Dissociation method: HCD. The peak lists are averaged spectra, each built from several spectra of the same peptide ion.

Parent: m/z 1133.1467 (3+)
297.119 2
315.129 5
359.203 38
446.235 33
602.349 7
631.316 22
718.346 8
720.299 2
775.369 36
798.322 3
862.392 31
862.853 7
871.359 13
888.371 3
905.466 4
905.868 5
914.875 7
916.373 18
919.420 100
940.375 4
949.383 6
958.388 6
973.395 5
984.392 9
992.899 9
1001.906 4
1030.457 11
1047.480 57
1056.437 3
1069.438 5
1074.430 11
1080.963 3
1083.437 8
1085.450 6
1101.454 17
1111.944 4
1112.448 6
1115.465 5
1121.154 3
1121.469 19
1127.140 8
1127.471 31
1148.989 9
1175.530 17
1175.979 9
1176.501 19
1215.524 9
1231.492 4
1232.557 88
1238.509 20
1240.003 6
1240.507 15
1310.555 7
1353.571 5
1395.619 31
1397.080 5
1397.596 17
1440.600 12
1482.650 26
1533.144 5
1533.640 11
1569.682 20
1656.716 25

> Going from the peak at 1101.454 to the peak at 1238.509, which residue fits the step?
Measured gap 137.055 versus residue mass 137.059: a match to histidine (H).

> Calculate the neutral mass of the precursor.
Mass (neutral) 3396.418 Da, computed as (m/z − 1.00728) × 3.

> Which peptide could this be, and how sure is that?
GSSTGQSSSHGQHGSGSSQSSSYGQQGSGSGQSPSR
How sure: almost certain
Lower-ranked matches: nothing close

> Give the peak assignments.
{"b4-H2O": 315.129, "y3": 359.203, "y4": 446.235, "y6": 631.316, "y7": 718.346, "b16 2+": 720.299, "y8": 775.369, "b18-H2O 2+": 798.322, "y9": 862.392, "b19-NH3 2+": 862.853, "b19 2+": 871.359, "a10": 888.371, "b20-H2O 2+": 905.868, "b20 2+": 914.875, "b10": 916.373, "y10": 919.420, "b21-H2O 2+": 949.383, "b21 2+": 958.388, "b11": 973.395, "b22-H2O 2+": 992.899, "b22 2+": 1001.906, "y11-NH3": 1030.457, "y11": 1047.480, "b23-H2O 2+": 1074.430, "b23 2+": 1083.437, "b12": 1101.454, "b24 2+": 1111.944, "b24 2+ isotope": 1112.448, "p-H2O 3+": 1127.140, "p-NH3 3+": 1127.471, "y24 2+": 1148.989, "y12": 1175.530, "b25 2+": 1175.979, "y13-NH3": 1215.524, "b26-NH3 2+": 1231.492, "y13": 1232.557, "b13": 1238.509, "b26 2+": 1240.003, "b26 2+ isotope": 1240.507, "y28 2+": 1353.571, "y14": 1395.619, "y29 2+": 1397.080, "y30 2+": 1440.600, "y15": 1482.650, "y32 2+": 1533.144, "y32 2+ isotope": 1533.640, "y16": 1569.682, "y17": 1656.716}

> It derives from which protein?
Hornerin (HRNR, Q86YZ3), residues 1797 to 1832.

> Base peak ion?
The peak at m/z 919.420 is y10: the last 10 residues (GSGSGQSPSR), charge 1+.

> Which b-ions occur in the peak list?
b10, b11, b12, b13, b16, b19, b20, b21, b22, b23, b24, b25 and b26.

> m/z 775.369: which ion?
The signal at m/z 775.369 is annotated y8: the last 8 residues (GSGQSPSR), charge 1+.